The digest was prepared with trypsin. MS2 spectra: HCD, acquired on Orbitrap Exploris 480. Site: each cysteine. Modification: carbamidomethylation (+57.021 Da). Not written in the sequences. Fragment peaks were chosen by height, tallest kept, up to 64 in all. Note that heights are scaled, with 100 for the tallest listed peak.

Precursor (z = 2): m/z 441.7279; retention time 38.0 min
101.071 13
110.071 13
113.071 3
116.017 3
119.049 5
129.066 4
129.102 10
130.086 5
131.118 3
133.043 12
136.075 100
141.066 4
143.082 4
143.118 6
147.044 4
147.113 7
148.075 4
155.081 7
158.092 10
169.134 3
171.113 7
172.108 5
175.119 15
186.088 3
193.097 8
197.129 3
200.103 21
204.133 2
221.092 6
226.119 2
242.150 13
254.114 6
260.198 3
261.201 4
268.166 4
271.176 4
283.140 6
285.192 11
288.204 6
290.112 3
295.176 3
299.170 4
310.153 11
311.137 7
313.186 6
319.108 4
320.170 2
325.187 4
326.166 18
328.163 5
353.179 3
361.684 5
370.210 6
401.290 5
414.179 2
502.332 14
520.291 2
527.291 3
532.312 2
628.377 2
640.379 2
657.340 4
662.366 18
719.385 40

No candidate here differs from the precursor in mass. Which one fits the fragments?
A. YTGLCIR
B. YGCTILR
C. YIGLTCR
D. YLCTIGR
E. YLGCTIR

YGCTILR (B). Matched b and y ions: 3 for A, 7 for B, 2 for C, 2 for D and 3 for E.

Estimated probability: 0.99
Fragment ions: 133.043 [immonium C(cam)], 136.075 [immonium Y], 158.092 [y1-17], 175.119 [y1], 193.097 [a2], 221.092 [b2], 271.176 [y2-17], 288.204 [y2], 319.108 [GCT internal], 401.290 [y3], 502.332 [y4], 662.366 [y5], 719.385 [y6]